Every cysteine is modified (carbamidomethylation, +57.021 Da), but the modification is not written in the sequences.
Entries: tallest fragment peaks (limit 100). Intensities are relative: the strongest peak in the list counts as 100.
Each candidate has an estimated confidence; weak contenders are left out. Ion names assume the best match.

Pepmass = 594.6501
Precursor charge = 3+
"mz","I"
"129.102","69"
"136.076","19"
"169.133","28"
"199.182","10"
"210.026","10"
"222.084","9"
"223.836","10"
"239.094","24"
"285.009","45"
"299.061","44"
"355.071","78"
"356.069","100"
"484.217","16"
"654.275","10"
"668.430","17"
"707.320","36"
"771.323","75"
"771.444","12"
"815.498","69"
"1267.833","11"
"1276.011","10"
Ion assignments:
m/z 771.323: y7
m/z 484.217: y9(2+)
m/z 668.430: b6
m/z 815.498: b7
m/z 129.102: y1-H2O
m/z 707.320: y7-CH4SO
Best hit: LKVEVVFPVSSDSM[Oxidation]TK
How sure: 60%
Also possible: none of these, 40%

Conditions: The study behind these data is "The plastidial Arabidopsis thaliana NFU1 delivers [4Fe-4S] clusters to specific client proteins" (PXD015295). organism=Arabidopsis thaliana. Experimental condition: material: seedlings; time: 14 days; extract: anti-GFP co-immunoprecipitate. Enzymatic digestion was performed using trypsin. Mass spectrometer used: Q Exactive. These are deconvoluted peaks, so an ion of higher charge, the precursor included, can appear at its 1+ m/z.